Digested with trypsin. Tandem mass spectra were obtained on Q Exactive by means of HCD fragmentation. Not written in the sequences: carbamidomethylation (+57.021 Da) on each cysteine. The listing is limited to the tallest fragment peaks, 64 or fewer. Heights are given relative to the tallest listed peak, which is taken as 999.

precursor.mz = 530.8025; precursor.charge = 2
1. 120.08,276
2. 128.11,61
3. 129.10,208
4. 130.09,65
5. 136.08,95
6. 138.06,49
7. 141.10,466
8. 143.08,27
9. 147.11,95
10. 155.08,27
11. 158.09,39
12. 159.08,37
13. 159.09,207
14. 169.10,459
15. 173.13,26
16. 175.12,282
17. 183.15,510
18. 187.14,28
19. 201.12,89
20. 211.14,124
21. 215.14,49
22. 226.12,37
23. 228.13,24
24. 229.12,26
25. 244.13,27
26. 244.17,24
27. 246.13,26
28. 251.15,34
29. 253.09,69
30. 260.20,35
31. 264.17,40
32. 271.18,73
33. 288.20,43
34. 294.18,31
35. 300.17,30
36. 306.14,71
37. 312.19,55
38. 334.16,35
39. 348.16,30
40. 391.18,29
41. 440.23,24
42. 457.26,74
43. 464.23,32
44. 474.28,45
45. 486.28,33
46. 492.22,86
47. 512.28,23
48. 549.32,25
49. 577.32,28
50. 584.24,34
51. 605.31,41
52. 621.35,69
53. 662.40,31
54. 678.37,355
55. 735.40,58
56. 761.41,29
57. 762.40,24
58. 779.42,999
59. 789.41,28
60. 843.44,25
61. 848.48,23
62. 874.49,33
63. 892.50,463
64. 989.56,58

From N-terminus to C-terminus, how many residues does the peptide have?
It contains 9 residues.

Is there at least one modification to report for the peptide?
No modifications to list.

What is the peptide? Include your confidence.
APITGFWIR
Certainty: 99%
Could also be: none found

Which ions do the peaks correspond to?
| m/z | ion |
|---|---|
| 120.08 | immonium F |
| 141.10 | a2 |
| 158.09 | y1-17 |
| 159.08 | internal TG |
| 159.09 | immonium W |
| 169.10 | b2 |
| 175.12 | y1 |
| 183.15 | internal PI-28 |
| 187.14 | internal IT-28 |
| 211.14 | internal PI |
| 215.14 | internal IT |
| 264.17 | b3-18 |
| 271.18 | y2-17 |
| 288.20 | y2 |
| 294.18 | internal PIT-18 |
| 300.17 | internal WI |
| 306.14 | internal TGF |
| 312.19 | internal PIT |
| 334.16 | internal FW |
| 391.18 | internal GFW |
| 457.26 | y3-17 |
| 474.28 | y3 |
| 486.28 | y8-18^2 |
| 492.22 | internal TGFW |
| 621.35 | y4 |
| 678.37 | y5 |
| 761.41 | y6-18 |
| 762.40 | y6-17 |
| 779.42 | y6 |
| 874.49 | y7-18 |
| 892.50 | y7 |
| 989.56 | y8 |

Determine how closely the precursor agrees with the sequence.
With a calculated m/z of 530.8006, the error comes to +3.7 ppm.

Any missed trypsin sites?
None were missed.

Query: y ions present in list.
y1, y2, y3, y4, y5, y6, y7 and y8.